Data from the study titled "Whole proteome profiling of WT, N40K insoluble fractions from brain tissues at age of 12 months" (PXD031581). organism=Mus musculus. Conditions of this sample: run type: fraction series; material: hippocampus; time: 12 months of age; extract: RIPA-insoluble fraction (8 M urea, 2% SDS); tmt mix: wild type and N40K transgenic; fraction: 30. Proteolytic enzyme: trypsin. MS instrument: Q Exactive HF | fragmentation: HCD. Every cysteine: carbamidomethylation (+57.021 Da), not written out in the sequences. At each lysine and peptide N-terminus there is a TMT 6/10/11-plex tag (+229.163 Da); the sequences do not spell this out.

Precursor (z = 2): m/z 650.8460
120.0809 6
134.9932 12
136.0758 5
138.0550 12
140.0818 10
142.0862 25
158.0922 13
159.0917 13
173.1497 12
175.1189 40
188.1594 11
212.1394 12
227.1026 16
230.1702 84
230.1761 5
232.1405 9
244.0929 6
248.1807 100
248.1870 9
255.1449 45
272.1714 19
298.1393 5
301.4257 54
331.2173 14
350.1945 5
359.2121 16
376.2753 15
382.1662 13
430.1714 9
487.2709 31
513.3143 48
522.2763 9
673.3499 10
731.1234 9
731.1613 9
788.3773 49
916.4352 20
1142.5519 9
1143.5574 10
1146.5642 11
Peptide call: EQWDQLPR
Confidence: 99%
Mass error: +0.0 ppm
Bond coverage: 7 of 7
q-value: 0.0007
Neutral mass: 1299.677 Da
Assigned peaks:
120.0809 6 [unknown]
134.9932 12 [unknown]
136.0758 5 [unknown]
138.0550 12 [unknown]
140.0818 10 [unknown]
142.0862 25 [unknown]
158.0922 13 [y1-NH3]
159.0917 13 [imm W]
173.1497 12 [unknown]
175.1189 40 [y1]
188.1594 11 [unknown]
212.1394 12 [unknown]
227.1026 16 [unknown]
230.1702 84 [tag ion]
230.1761 5 [unknown]
232.1405 9 [unknown]
244.0929 6 [unknown]
248.1807 100 [unknown]
248.1870 9 [unknown]
255.1449 45 [y2-NH3]
272.1714 19 [y2]
298.1393 5 [unknown]
301.4257 54 [unknown]
331.2173 14 [a1]
350.1945 5 [unknown]
359.2121 16 [b1]
376.2753 15 [unknown]
382.1662 13 [unknown]
430.1714 9 [int(QWD)]
487.2709 31 [b2]
513.3143 48 [y4]
522.2763 9 [unknown]
673.3499 10 [b3]
731.1234 9 [unknown]
731.1613 9 [unknown]
788.3773 49 [b4]
916.4352 20 [b5]
1142.5519 9 [unknown]
1143.5574 10 [unknown]
1146.5642 11 [unknown]